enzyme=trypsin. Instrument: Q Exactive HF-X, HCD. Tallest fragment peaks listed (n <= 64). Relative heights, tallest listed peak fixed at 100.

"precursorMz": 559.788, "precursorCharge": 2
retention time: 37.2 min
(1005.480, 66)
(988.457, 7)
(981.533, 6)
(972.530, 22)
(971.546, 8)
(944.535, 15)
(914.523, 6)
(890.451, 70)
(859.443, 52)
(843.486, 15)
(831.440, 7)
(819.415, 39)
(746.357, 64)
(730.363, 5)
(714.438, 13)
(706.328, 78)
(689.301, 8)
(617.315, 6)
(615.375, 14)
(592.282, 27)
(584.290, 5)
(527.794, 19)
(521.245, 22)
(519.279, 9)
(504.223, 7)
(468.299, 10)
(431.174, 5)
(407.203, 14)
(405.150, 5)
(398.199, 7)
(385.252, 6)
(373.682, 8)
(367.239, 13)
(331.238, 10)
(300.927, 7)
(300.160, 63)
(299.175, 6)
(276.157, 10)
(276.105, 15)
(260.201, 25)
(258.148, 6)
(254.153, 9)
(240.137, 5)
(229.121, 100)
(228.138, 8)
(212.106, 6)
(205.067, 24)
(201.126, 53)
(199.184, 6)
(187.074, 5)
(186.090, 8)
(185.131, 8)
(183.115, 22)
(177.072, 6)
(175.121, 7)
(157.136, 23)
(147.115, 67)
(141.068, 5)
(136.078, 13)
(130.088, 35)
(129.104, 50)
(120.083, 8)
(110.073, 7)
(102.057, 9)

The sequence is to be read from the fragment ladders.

The precursor ion at m/z 559.788 carries charge 2+, so its neutral mass is 1117.561 Da.

y ladder (C-terminus first), start = water + proton (19.018):
y1 147.115: +128.097 = K
y2 276.157: +129.042 = E
y3 407.203: +131.046 = M
y4 521.245: +114.042 = N
y5 592.282: +71.037 = A
y6 706.328: +114.046 = N
y7 819.415: +113.087 = L/I
y8 890.451: +71.036 = A
y9 1005.480: +115.029 = D
From the last y ion to the whole peptide (MH+): 113.09 = L/I

The b ions, taken from the N-terminus, build up from a proton (1.007):
b2 229.121: +228.114 = perhaps D + L/I, or E + V (order unknown)
b3 300.160: +71.039 = A

IDALNANMEK matches; calculated mass 1117.544 Da. These steps cannot tell L from I.

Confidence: 99%
Fragment annotation:
- y1 +K, 147.115
- y2 +E, 276.157
- y3 +M, 407.203
- y4 +N, 521.245
- y5 +A, 592.282
- y6 +N, 706.328
- y7 +L, 819.415
- y8 +A, 890.451
- y9 +D, 1005.480
- b2 +ID, 229.121
- b3 +A, 300.160
- y1-H2O, 129.104
- y1-NH3, 130.088
- y2-H2O, 258.148
- y4-NH3, 504.223
- y6-NH3, 689.301
- y9-NH3, 988.457
- a2, 201.126
- int AL-CO, 157.136
- int AL, 185.131
- int NA, 186.090
- int DA, 187.074
- int LN, 228.138
- int ALN, 299.175
- int NANM, 431.174
- immonium E, 102.057
Looks chimeric with: M(ox)GAEVFHALK/2 at m/z 559.79, with b2 205.067, y2 260.201, b3 276.105, y3 331.238, b4 405.150, y4 468.299, y6 714.438, y7 843.486, y8 914.523, y9 971.546